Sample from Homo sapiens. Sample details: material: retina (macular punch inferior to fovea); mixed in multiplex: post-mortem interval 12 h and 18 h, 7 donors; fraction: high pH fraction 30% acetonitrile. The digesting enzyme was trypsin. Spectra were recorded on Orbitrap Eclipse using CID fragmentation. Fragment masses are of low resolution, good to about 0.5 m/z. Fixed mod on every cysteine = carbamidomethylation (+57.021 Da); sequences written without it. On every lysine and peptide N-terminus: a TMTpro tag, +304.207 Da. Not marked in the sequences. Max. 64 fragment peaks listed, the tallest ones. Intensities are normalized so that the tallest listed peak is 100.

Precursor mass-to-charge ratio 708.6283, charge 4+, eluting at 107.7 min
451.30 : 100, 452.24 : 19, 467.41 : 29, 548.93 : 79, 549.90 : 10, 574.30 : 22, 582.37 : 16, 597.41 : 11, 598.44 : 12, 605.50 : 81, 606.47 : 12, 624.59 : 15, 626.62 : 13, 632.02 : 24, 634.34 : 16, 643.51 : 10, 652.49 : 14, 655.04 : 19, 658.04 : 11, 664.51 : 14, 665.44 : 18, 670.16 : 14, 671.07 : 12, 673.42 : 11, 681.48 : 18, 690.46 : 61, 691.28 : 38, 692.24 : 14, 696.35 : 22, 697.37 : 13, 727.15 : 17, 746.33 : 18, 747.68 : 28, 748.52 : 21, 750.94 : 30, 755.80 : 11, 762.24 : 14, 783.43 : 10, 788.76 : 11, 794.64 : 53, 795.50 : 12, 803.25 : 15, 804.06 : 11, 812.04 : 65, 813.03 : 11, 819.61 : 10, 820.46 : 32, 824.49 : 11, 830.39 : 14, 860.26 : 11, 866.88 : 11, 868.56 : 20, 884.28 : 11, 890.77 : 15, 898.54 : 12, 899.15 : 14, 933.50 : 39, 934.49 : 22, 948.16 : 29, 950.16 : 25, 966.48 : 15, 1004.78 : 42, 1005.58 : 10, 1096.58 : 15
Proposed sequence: SELWIYLQDADQQLQNMK (0.99)
Theoretical neutral mass: 2830.4821 Da
Precursor mass error: +0.7 ppm
Share of listed intensity explained: 50%
Cleavages seen: 11 of 17
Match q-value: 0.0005
Protein's organism: Homo sapiens
Neutral mass: 2830.484 Da
Fragment ions: {"451.30": "y1", "452.24": "y1 iso1", "548.93": "b6 2+", "582.37": "y2", "605.50": "b7 2+", "634.34": "b3", "690.46": "y9 2+", "696.35": "y3", "697.37": "y3 iso1", "727.15": "b9 2+", "812.04": "y11 2+", "820.46": "b4", "824.49": "y4", "868.56": "y12 2+", "933.50": "b5", "934.49": "b5 iso1", "948.16": "b13 2+", "950.16": "y13 2+", "1004.78": "b14 2+", "1096.58": "b6"}